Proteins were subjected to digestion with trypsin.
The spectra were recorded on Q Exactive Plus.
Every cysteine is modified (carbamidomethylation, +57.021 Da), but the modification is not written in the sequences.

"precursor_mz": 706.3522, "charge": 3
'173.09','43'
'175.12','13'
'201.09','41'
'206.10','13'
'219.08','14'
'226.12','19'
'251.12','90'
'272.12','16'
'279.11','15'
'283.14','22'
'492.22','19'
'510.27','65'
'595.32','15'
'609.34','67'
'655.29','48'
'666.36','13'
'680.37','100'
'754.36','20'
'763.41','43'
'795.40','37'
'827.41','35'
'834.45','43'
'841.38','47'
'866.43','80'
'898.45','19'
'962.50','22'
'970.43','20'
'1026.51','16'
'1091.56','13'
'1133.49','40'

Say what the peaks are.
a2 173.09, y1 175.12, b2 201.09, AM[+15.9949] internal 219.08, PQ internal 226.12, b3 272.12, y4 510.27, y5 609.34, y6 680.37, y7-CH4SO 763.41, b8 795.40, y7 827.41, y8-CH4SO 834.45, b9 866.43, y8 898.45, y10-CH4SO 962.50, y10 1026.51, b11 1091.56

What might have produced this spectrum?
AEATTLHAAPQGAAM[+15.9949]AVSTFR
Certainty: very high

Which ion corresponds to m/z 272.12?
The peak at m/z 272.12 belongs to b3, i.e. the first 3 residues (AEA), charge 1+.

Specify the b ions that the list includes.
b2, b3, b8, b9 and b11.

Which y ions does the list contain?
y1, y4, y5, y6, y7, y8 and y10.

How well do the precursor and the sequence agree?
Calc. m/z 706.3530, error -1.1 ppm.